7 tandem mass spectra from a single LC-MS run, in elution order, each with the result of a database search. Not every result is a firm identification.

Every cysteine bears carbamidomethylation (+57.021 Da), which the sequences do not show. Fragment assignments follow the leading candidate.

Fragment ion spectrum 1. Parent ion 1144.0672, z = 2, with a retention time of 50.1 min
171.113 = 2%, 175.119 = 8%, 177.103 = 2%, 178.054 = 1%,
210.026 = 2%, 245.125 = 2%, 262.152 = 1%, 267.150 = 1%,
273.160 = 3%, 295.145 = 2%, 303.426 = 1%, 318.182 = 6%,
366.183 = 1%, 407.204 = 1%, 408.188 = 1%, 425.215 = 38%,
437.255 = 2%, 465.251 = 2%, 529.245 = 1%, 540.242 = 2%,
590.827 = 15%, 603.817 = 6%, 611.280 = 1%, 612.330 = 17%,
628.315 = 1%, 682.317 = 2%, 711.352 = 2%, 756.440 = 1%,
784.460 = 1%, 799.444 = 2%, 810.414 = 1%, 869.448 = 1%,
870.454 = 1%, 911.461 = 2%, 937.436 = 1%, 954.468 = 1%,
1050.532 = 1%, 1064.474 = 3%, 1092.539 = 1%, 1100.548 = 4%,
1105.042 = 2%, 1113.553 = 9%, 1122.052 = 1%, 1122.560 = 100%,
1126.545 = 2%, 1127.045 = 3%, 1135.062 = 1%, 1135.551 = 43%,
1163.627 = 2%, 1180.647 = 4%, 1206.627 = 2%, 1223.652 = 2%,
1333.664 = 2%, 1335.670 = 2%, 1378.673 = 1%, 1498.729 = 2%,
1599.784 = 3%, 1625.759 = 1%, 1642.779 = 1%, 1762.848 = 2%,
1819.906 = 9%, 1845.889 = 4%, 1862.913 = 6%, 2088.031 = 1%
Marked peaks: [(171.113, "b2"), (175.119, "y1"), (245.125, "y2-NH3"), (262.152, "y2"), (267.150, "FF-CO internal"), (295.145, "FF internal"), (318.182, "b3"), (366.183, "AFF internal"), (407.204, "y3-H2O"), (408.188, "y3-NH3"), (425.215, "y3"), (437.255, "a4"), (465.251, "b4"), (529.245, "AFFY internal"), (540.242, "y4"), (603.817, "y10-NH3²⁺"), (611.280, "y5"), (612.330, "y10²⁺"), (628.315, "b5"), (682.317, "y6"), (711.352, "b6-H2O"), (937.436, "y8-NH3"), (954.468, "y8"), (1064.474, "b9"), (1135.062, "precursor-H2O²⁺"), (1135.551, "precursor-NH3²⁺"), (1206.627, "y10-NH3"), (1223.652, "y10"), (1333.664, "b11"), (1378.673, "y12-NH3"), (1642.779, "y14-NH3"), (1845.889, "b16-NH3"), (1862.913, "b16")]
Proposed peptide: VAFFYTYGDLRTK[Carbamyl]AADYSR, moderate, 80%; something else, very weak, 20%
Neutral mass: 2286.120 Da

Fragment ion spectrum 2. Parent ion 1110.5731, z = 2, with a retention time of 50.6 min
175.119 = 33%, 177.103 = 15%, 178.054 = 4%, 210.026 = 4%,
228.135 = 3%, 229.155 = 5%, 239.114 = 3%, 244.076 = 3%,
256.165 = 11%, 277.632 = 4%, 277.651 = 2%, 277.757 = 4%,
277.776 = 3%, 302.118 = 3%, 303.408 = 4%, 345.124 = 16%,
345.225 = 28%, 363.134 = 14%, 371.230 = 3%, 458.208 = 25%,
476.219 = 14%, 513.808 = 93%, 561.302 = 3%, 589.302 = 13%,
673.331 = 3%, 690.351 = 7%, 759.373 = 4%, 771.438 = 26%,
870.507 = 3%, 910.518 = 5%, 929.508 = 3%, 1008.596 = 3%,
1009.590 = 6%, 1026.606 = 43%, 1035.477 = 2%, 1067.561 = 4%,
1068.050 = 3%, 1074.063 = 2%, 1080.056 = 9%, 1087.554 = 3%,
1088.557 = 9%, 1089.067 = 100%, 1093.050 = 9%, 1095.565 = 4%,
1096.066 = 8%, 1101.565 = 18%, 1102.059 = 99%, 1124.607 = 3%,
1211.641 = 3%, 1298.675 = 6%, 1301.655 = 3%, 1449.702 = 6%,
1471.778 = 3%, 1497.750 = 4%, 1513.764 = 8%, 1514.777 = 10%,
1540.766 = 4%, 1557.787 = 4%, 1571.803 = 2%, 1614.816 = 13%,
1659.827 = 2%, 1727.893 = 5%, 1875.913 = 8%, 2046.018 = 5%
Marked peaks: [(175.119, "y1"), (244.076, "b2-H2O"), (345.124, "b3-H2O"), (345.225, "y3"), (363.134, "b3"), (458.208, "b4-H2O"), (476.219, "b4"), (561.302, "y5"), (589.302, "b5"), (690.351, "b6"), (759.373, "b7-H2O"), (771.438, "y7"), (910.518, "y8-NH3"), (929.508, "y17²⁺"), (1008.596, "y9-H2O"), (1009.590, "y9-NH3"), (1026.606, "y9"), (1101.565, "precursor-H2O²⁺"), (1102.059, "precursor-NH3²⁺"), (1124.607, "y10-NH3"), (1211.641, "y11-NH3"), (1298.675, "y12-NH3"), (1449.702, "b13"), (1513.764, "y14-NH3"), (1514.777, "y14-NH3 iso1"), (1614.816, "y15-NH3"), (1659.827, "b15"), (1727.893, "y16-NH3"), (1875.913, "b17"), (2046.018, "b19")]
Proposed peptide: [Carbamyl]-SMTLLTSQSSDVRPLSEGIR, weak, 40%; something else, weak, 60%
Neutral mass: 2219.132 Da

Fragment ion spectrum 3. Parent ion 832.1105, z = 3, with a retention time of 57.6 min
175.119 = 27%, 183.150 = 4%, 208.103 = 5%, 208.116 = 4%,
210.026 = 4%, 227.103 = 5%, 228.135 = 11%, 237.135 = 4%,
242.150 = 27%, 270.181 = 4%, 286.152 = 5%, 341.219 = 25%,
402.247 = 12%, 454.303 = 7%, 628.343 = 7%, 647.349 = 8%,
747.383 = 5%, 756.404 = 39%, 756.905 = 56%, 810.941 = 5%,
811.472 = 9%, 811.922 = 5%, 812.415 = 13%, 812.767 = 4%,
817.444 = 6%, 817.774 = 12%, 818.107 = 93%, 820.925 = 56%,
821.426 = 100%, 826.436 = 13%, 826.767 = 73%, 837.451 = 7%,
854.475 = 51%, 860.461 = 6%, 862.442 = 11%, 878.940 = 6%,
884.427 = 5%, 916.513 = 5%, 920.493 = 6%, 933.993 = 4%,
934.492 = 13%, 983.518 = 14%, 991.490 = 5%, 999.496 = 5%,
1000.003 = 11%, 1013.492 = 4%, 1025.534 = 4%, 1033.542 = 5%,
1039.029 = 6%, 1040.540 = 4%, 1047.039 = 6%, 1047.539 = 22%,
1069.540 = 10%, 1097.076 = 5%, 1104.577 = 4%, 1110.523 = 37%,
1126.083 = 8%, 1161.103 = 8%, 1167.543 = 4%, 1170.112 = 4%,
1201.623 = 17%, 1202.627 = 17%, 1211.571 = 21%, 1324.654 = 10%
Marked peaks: [(175.119, "y1"), (228.135, "b2"), (286.152, "y2-NH3"), (341.219, "b3"), (402.247, "y3"), (628.343, "y5"), (647.349, "b11²⁺"), (756.404, "y13²⁺"), (756.905, "y13²⁺ iso1"), (811.922, "y14-H2O²⁺"), (812.415, "y14-NH3²⁺"), (820.925, "y14²⁺"), (821.426, "y14²⁺ iso1"), (826.436, "precursor-NH3³⁺"), (837.451, "b7-NH3"), (854.475, "b7"), (860.461, "b15²⁺"), (862.442, "y7"), (933.993, "b16²⁺"), (983.518, "b8"), (991.490, "y8"), (999.496, "y17²⁺"), (1000.003, "y17²⁺ iso1"), (1040.540, "b9"), (1047.039, "b18²⁺"), (1104.577, "y9"), (1201.623, "y10"), (1202.627, "y10 iso1")]
Proposed peptide: [Carbamyl]-ALLRELDEGPRPLESFPEVQR, moderate, 75%; something else, very weak, 25%
Neutral mass: 2493.310 Da

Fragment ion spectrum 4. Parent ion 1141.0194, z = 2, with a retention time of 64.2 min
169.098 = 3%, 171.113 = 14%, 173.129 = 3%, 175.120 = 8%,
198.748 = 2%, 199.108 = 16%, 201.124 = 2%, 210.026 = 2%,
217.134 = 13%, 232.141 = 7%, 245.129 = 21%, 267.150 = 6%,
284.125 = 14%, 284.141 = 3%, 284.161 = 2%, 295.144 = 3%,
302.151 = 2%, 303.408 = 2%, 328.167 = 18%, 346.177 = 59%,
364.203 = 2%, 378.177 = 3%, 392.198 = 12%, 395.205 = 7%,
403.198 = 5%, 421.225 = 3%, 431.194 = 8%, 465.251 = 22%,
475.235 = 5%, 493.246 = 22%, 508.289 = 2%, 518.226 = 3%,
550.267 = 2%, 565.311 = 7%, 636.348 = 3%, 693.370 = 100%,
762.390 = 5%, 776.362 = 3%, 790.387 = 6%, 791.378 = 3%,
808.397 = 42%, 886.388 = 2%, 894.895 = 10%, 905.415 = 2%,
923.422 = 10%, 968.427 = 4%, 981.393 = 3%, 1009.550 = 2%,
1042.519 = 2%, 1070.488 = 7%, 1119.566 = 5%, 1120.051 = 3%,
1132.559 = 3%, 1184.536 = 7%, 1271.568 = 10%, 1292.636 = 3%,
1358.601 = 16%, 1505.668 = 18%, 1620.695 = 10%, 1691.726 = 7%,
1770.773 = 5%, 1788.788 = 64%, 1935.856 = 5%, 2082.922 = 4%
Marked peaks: [(169.098, "PA internal"), (171.113, "a2"), (175.120, "y1"), (199.108, "b2"), (217.134, "PF-CO internal"), (232.141, "y2"), (245.129, "PF internal"), (267.150, "FF-CO internal"), (284.125, "PAD internal"), (295.144, "FF internal"), (328.167, "b3-H2O"), (346.177, "b3"), (378.177, "y3-NH3"), (392.198, "PFF internal"), (395.205, "y3"), (431.194, "FPAD internal"), (465.251, "a4"), (475.235, "b4-H2O"), (493.246, "b4"), (508.289, "y4"), (518.226, "PADFS internal"), (565.311, "y5"), (636.348, "y6"), (693.370, "y7"), (776.362, "b7"), (791.378, "y8-NH3"), (808.397, "y8"), (886.388, "y17-NH3²⁺"), (894.895, "y17²⁺"), (905.415, "b8-H2O"), (968.427, "y18²⁺"), (1070.488, "y10"), (1184.536, "y11"), (1271.568, "y12"), (1358.601, "b12"), (1505.668, "y14"), (1620.695, "y15"), (1691.726, "y16"), (1770.773, "y17-H2O"), (1788.788, "y17"), (1935.856, "y18"), (2082.922, "y19")]
Proposed peptide: TPFFPADFSSNFDN[Deamidated]GAGLYGR, very strong, 99%
Modified residues: deamidation on N14
Formula: C105H141N25O33
Theoretical neutral mass: 2280.0124 Da
Precursor mass error: +5.2 ppm
Neutral mass: 2280.024 Da
Order not shown by the fragments: T1-P2, F8-S9

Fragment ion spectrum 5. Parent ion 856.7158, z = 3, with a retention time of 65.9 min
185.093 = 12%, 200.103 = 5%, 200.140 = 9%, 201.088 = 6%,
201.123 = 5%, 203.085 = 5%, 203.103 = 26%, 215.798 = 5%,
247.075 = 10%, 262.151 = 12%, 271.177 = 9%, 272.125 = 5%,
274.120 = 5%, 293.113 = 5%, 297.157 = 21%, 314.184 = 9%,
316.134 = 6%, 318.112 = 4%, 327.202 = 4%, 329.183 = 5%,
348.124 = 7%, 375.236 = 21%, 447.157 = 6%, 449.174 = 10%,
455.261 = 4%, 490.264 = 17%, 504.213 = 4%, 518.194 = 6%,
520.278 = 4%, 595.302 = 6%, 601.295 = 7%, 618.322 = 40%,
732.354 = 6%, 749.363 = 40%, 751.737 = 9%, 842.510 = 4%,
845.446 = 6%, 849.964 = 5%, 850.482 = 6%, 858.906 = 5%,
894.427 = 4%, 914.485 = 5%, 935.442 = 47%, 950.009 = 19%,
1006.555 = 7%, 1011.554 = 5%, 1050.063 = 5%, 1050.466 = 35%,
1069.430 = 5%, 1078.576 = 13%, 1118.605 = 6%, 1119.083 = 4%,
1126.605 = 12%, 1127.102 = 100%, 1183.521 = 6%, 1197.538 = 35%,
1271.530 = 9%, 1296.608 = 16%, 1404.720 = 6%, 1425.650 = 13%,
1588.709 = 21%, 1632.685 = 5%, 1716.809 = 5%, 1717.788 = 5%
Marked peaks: [(185.093, "b2-H2O"), (200.140, "AK internal"), (201.088, "AE internal"), (201.123, "IS internal"), (203.085, "MA internal"), (203.103, "b2"), (247.075, "MD internal"), (262.151, "y2"), (272.125, "AEA internal"), (293.113, "YE internal"), (316.134, "b3-H2O"), (318.112, "DMA internal"), (329.183, "EAK internal"), (348.124, "TMD internal"), (375.236, "y3"), (447.157, "DMAE internal"), (449.174, "b4"), (490.264, "y4"), (520.278, "KYEV internal"), (601.295, "y5-NH3"), (618.322, "y5"), (749.363, "y6"), (858.906, "y13²⁺"), (894.427, "y14²⁺"), (935.442, "y7"), (1050.466, "y8"), (1197.538, "y9"), (1271.530, "b11"), (1296.608, "y10"), (1425.650, "y11"), (1588.709, "y12"), (1632.685, "b14"), (1716.809, "y13")]
Proposed peptide: TTMDMAEAKYEVFDWMQDISR picked at isotope +1, very strong, 99%
Modified residues: none
Formula: C111H167N27O37S3
Theoretical neutral mass: 2566.1178 Da
Neutral mass: 2567.126 Da (M+1 peak)
Order not shown by the fragments: M3-D4, M5-E7, S20-R21

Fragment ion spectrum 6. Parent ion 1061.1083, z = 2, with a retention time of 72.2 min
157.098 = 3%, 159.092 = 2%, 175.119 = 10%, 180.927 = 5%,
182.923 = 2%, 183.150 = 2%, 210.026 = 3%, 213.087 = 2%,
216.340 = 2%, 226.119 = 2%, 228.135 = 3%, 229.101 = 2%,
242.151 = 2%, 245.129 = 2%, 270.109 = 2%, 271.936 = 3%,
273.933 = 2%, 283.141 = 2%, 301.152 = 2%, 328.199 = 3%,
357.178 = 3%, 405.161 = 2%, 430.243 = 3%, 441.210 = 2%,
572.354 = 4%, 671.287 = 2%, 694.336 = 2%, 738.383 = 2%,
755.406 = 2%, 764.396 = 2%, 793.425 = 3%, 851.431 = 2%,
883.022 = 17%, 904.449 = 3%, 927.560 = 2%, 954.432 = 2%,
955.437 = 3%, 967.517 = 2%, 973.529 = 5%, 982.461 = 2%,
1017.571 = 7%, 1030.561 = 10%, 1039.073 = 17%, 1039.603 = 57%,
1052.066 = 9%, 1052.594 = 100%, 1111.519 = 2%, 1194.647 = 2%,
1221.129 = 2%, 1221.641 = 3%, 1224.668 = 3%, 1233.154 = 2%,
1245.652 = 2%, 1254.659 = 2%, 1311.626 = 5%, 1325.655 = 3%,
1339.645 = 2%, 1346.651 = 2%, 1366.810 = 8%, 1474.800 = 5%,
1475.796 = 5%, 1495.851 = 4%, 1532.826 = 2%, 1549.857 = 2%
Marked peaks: [(157.098, "b1"), (175.119, "y1"), (228.135, "b2"), (242.151, "LQ internal"), (328.199, "y3-NH3"), (357.178, "b3"), (572.354, "y5"), (738.383, "b6-NH3"), (755.406, "b6"), (883.022, "y15²⁺"), (927.560, "y8"), (1052.594, "precursor-NH3²⁺"), (1194.647, "b10"), (1366.810, "y12"), (1495.851, "y13"), (1532.826, "b13-NH3"), (1549.857, "b13")]
Proposed peptide: [Carbamyl]-LAELREPTLQLIEQVGLR, weak, 40%; something else, weak, 60%
Neutral mass: 2120.202 Da

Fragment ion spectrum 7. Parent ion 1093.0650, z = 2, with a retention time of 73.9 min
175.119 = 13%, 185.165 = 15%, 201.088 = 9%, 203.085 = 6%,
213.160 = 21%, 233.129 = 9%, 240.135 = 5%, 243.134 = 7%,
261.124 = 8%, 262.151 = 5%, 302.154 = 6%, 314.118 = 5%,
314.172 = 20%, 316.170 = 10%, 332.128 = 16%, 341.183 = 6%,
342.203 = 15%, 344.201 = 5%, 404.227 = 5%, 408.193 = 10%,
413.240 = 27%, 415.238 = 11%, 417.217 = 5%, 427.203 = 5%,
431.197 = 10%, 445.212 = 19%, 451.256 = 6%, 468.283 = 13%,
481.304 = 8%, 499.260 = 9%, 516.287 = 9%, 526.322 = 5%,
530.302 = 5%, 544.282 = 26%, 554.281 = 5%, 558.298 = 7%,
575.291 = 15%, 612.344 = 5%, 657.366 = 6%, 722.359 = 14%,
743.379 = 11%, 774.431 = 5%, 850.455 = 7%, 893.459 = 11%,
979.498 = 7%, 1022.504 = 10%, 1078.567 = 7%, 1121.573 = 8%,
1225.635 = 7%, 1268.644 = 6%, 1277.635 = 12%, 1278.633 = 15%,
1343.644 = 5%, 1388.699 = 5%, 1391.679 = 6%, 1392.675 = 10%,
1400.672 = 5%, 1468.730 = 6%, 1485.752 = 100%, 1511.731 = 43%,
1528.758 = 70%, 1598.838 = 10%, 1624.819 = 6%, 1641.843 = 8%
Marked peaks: [(175.119, "y1"), (185.165, "a2"), (201.088, "EA internal"), (203.085, "AM internal"), (213.160, "b2"), (233.129, "PY-CO internal"), (243.134, "LE internal"), (261.124, "PY internal"), (262.151, "y2"), (314.118, "EAM-H2O internal"), (314.172, "LEA internal"), (316.170, "AML internal"), (332.128, "EAM internal"), (342.203, "b3"), (404.227, "y4"), (408.193, "PYF internal"), (413.240, "b4"), (445.212, "LEAM internal"), (516.287, "a5"), (544.282, "b5"), (575.291, "y6"), (657.366, "b6"), (722.359, "y7"), (893.459, "y8"), (1022.504, "y9"), (1121.573, "y10"), (1268.644, "y11"), (1511.731, "y13-NH3"), (1528.758, "y13"), (1624.819, "y14-NH3"), (1641.843, "y14")]
Proposed peptide: VLEAMLPYFVEK[Carbamyl]FGNAASR, weak, 45%; something else, weak, 55%
Neutral mass: 2184.115 Da

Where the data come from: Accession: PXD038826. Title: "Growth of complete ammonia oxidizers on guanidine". Species: Candidatus Nitrospira inopinata. Cleaved with trypsin. How were the spectra acquired? On Q Exactive HF, using HCD.